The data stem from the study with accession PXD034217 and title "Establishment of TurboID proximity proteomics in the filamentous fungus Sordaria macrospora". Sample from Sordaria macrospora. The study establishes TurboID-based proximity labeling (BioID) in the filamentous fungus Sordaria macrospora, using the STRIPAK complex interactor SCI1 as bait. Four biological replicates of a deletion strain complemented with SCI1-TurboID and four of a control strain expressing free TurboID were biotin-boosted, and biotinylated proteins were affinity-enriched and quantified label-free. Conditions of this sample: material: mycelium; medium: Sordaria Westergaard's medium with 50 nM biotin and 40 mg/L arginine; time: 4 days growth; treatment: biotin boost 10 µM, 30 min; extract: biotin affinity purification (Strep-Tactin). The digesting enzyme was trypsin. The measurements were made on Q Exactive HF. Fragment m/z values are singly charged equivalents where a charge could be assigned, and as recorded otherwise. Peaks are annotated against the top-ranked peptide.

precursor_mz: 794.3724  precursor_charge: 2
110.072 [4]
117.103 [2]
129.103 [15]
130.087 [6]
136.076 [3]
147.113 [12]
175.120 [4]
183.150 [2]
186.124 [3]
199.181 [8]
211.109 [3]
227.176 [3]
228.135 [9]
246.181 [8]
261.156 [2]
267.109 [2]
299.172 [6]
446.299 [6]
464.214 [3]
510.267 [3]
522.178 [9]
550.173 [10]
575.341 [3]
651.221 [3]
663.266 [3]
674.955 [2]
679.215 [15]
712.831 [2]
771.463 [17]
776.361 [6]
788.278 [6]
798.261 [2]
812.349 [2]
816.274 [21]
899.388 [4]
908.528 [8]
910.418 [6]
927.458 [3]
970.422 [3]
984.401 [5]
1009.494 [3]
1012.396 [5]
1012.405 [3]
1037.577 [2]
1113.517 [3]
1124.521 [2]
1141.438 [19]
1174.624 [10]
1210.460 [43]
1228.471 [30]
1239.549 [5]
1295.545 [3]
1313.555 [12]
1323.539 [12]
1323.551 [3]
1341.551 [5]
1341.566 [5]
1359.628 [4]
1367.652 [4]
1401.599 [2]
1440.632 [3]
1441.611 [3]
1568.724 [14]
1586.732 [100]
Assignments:
136.076: imm. Y
175.120: y1
464.214: b4
510.267: y4
712.831: y13++
910.418: y8
1009.494: y9
1124.521: y10
1239.549: y11
1367.652: y12
Peptide: YGKDDVDGIDTAYR
Confidence: 90%
Modifications: none | Theoretical neutral mass: 1586.7213 Da | Error: +5.7 ppm | From protein: Alanine--tRNA ligase (ALA1, A0A8S8ZG11) | Species: Sordaria macrospora | Precursor neutral mass: 1586.730 Da | Residues whose order the peaks leave open: D7-D10, T11-Y13